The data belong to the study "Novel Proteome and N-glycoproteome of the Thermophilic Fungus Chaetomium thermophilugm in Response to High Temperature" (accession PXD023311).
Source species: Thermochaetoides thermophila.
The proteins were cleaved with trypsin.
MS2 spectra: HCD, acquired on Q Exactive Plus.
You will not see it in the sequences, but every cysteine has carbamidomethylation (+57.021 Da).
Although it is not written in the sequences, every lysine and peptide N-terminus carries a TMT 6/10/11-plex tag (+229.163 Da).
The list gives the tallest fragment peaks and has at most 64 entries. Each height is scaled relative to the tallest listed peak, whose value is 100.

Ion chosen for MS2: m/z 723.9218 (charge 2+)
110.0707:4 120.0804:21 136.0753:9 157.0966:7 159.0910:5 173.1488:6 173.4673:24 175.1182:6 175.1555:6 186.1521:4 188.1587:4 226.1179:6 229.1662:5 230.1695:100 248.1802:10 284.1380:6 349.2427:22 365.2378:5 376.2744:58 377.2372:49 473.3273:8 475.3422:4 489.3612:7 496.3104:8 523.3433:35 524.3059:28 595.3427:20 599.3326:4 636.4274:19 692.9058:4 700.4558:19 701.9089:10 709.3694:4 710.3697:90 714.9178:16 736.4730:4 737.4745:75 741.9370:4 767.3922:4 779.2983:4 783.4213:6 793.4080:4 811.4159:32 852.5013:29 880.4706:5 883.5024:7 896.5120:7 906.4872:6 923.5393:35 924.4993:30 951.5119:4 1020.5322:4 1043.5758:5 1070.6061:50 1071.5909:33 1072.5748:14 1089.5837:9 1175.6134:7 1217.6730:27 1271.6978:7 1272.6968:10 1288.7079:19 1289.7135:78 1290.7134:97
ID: FFADTLFK
Chance of being right: 99%
Modified residues: only the fixed ones
Chemical formula: C66[13C]8H109N11[15N]2O16
Intensity explained: 59%
Bonds covered: 7 of 7
Source protein: Putative peptide chain release factor (CTHT_0061750, G0SFE4)
Measured neutral mass: 1445.829 Da
Fragment ions:
110.0707 4 unassigned
120.0804 21 imm F
136.0753 9 unassigned
157.0966 7 unassigned
159.0910 5 unassigned
173.1488 6 unassigned
173.4673 24 unassigned
175.1182 6 unassigned
175.1555 6 unassigned
186.1521 4 unassigned
188.1587 4 unassigned
226.1179 6 unassigned
229.1662 5 unassigned
230.1695 100 cleaved tag
248.1802 10 unassigned
284.1380 6 unassigned
349.2427 22 a1
365.2378 5 unassigned
376.2744 58 y1
377.2372 49 b1
473.3273 8 unassigned
475.3422 4 unassigned
489.3612 7 unassigned
496.3104 8 a2
523.3433 35 y2
524.3059 28 b2
595.3427 20 b3
599.3326 4 unassigned
636.4274 19 y3
692.9058 4 unassigned
700.4558 19 unassigned
701.9089 10 unassigned
709.3694 4 unassigned
710.3697 90 b4
714.9178 16 p-18(2+)
736.4730 4 unassigned
737.4745 75 y4
741.9370 4 unassigned
767.3922 4 unassigned
779.2983 4 unassigned
783.4213 6 a5
793.4080 4 b5-18
811.4159 32 b5
852.5013 29 y5
880.4706 5 unassigned
883.5024 7 unassigned
896.5120 7 a6
906.4872 6 b6-18
923.5393 35 y6
924.4993 30 b6
951.5119 4 unassigned
1020.5322 4 unassigned
1043.5758 5 unassigned
1070.6061 50 y7
1071.5909 33 unassigned
1072.5748 14 unassigned
1089.5837 9 unassigned
1175.6134 7 unassigned
1217.6730 27 unassigned
1271.6978 7 unassigned
1272.6968 10 unassigned
1288.7079 19 unassigned
1289.7135 78 unassigned
1290.7134 97 unassigned